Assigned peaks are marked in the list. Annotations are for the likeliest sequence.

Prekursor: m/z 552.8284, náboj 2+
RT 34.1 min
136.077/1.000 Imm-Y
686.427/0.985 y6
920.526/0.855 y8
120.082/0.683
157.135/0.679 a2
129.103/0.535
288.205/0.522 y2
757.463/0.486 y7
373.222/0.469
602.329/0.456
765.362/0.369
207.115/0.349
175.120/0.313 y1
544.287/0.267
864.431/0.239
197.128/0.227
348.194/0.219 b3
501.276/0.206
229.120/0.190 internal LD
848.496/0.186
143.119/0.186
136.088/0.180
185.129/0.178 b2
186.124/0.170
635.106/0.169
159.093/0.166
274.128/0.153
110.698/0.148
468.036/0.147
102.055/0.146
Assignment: AIYAGLLDLR
Reliability: very high, 99%
Chemical formula: C51H85N13O14 | Theoretical neutral mass: 1103.6339 Da | Bond coverage: 5 of 9 | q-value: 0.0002 | From protein: glycerol-3-phosphate dehydrogenase (DEACI_1301, A0A8S0W2E3) | Location: 534-543 | Protein's organism: Acididesulfobacillus acetoxydans

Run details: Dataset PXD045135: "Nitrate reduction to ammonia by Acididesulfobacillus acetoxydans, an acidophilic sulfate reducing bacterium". Derived from Acididesulfobacillus acetoxydans. Conditions of this sample: strain: DSM 29876; material: cells; medium: anoxic basal medium with glycerol and yeast extract; time: mid-exponential phase; treatment: nitrate as electron acceptor (20 mM nitrate). Digestion protease: trypsin. Recorded with HCD fragmentation (instrument: Orbitrap Exploris 480).